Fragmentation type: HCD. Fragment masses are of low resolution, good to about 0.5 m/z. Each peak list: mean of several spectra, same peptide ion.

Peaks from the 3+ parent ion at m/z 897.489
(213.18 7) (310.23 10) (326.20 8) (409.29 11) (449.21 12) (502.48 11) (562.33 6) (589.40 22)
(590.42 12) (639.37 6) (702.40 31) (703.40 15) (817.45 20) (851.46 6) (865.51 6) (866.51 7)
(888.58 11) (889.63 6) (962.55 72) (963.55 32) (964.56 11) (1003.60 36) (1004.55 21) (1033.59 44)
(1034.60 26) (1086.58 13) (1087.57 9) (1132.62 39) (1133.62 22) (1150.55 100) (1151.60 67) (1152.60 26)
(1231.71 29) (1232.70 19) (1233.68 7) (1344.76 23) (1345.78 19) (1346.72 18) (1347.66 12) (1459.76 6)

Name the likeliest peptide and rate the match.
HGPLALIDADM[+15.9949]PVIVVAPNNELL[+6.0201]EK
P(correct): 99%

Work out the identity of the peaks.
1150.55 [b11], 962.55 [y8], 1151.60 [b11 M+1], 1033.59 [y9], 1132.62 [y10], 1003.60 [b10], 963.55 [y8 M+1], 702.40 [b7], 1231.71 [y11], 1034.60 [y9 M+1], 1344.76 [y12], 1133.62 [y10 M+1], 589.40 [b6], 1004.55 [b10 M+1], 817.45 [b8], 1232.70 [y11 M+1], 1345.78 [y12 M+1], 703.40 [b7 M+1], 888.58 [b9], 502.48 [b10++], 409.29 [b8++], 889.63 [b9 M+1], 1459.76 [b14], 865.51 [y7]